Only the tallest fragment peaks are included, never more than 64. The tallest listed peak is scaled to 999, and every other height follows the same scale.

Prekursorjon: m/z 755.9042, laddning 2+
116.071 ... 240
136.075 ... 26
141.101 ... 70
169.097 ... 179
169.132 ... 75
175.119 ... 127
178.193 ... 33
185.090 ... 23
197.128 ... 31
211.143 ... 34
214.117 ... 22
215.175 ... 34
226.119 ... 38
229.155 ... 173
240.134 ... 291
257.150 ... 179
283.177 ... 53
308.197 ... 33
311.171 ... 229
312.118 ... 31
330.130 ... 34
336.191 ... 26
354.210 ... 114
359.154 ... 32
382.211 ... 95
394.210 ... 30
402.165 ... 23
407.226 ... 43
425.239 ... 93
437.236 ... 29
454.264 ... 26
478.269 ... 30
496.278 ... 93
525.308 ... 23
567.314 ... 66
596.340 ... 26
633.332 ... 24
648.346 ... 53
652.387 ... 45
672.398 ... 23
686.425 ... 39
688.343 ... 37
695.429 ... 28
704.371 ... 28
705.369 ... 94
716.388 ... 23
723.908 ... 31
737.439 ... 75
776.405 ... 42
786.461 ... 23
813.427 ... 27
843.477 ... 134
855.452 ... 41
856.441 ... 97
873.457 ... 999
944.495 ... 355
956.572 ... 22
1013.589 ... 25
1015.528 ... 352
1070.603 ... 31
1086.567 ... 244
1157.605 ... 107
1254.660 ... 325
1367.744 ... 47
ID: (+28.03)-DLPAAAAPAGPASFAR
Confidence in the match: 90%
Modifications: dimethylation on the N-terminus; Chemical formula: C68H107N19O20; Explained intensity: 79%; Cleavages seen: 11 of 15; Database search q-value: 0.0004; Observed mass: 1509.794 Da; Order not fixed by the main ion series: P11-A15
Identified fragments: {"a1": 116.071, "PA-CO internal": 141.101, "PA internal": 169.097, "y1": 175.119, "LP internal": 211.143, "AAA internal": 214.117, "PAG internal": 226.119, "a2": 229.155, "PAA internal": 240.134, "b2": 257.150, "PAAA internal": 311.171, "b3-H2O": 336.191, "PAAAA internal": 382.211, "PAGPA internal": 394.210, "b4-H2O": 407.226, "b4": 425.239, "y9 2+": 437.236, "b5-H2O": 478.269, "b5": 496.278, "b6": 567.314, "y6": 648.346, "y7-NH3": 688.343, "y7": 705.369, "y8": 776.405, "y9-H2O": 855.452, "y9": 873.457, "y10": 944.495, "y11": 1015.528, "y12": 1086.567, "y13": 1157.605, "y14": 1254.660, "y15": 1367.744}

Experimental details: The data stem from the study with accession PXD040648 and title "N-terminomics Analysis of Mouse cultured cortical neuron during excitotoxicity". The sample is from Mus musculus. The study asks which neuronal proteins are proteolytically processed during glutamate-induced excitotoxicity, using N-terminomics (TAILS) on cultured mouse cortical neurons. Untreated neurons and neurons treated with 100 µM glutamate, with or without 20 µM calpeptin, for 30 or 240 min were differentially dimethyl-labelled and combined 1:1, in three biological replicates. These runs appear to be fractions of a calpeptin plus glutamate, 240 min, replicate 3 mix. Sample conditions: strain: C57BL/6; material: primary cortical neurons (embryonic, 7 days in vitro); medium: neurobasal medium with B27; extract: N-terminal peptide enrichment (TAILS); fraction: fraction 1. Proteolysis was carried out with trypsin. Which instrument and fragmentation? LTQ Orbitrap and HCD.